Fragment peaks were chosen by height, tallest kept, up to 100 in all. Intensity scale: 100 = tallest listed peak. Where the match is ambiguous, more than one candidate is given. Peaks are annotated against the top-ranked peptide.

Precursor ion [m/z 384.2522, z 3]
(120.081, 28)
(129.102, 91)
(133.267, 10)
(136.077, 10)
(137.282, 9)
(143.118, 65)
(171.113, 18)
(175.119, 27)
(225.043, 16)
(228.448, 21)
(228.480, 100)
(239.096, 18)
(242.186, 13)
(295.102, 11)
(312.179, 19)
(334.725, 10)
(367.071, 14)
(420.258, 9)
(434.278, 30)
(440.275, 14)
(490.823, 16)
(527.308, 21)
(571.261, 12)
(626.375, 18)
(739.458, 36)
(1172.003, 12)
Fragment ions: a2 (143.118); b2 (171.113); y1 (175.119); int(IK) (242.186); y2 (312.179); y7(2+) (434.278); y3 (440.275); y8(2+) (490.823); y4 (527.308); y5 (626.375); y6 (739.458)
Peptide candidates:
- GLIKLVSKHR: 99%
Mods: none
Formula: C52H95N17O12
Theoretical neutral mass: 1149.7346 Da
Precursor error: +0.1 ppm
Explained intensity: 43%
Cleavages seen: 8 of 9
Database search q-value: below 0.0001
From protein: Small ribosomal subunit protein eS25 (RPS25, P62851)
Residues: 95-104
Neutral mass: 1149.735 Da

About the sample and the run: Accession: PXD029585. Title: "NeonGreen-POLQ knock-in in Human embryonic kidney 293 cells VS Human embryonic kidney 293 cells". The sample was taken from Homo sapiens. Recorded for this sample: strain: HEK-293T; material: nuclear extract; extract: mNeonGreen-Trap immunoprecipitation. The digestion used trypsin. The mass spectrometer used was Orbitrap Exploris 480, with HCD as the fragmentation method.